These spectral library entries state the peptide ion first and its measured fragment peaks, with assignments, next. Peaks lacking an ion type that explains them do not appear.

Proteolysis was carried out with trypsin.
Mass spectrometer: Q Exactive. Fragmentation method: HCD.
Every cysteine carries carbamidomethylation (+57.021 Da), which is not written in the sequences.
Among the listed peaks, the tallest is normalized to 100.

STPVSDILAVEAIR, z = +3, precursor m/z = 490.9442
488.282 (100) [y4+]
658.387 (96) [y6+]
399.187 (73) [int PVSD]
587.350 (70) [y5+]
169.133 (60) [int PV-CO]
161.092 (53) [a2+]
359.239 (51) [y3+]
175.119 (44) [y1+]
189.087 (41) [b2+]
512.271 (34) [int PVSDI]
197.128 (33) [int PV]
1086.614 (26) [y10+]
143.118 (25) [int AV-CO]
771.471 (24) [y7+]
171.113 (15) [int AV]
284.160 (15) [int PVS]
625.355 (14) [int PVSDIL]
201.123 (14) [int DI-CO]
157.133 (12) [int LA-CO]
229.118 (12) [int DI]
288.202 (11) [y2+]
185.128 (10) [int LA]
271.176 (10) [y2-NH3+]
470.272 (8) [y4-H2O+]
316.150 (8) [int SDI]
300.155 (8) [int AVE]
294.179 (8) [y5++]
102.055 (8) [imm. E]
158.092 (8) [y1-NH3+]
How sure: 0.99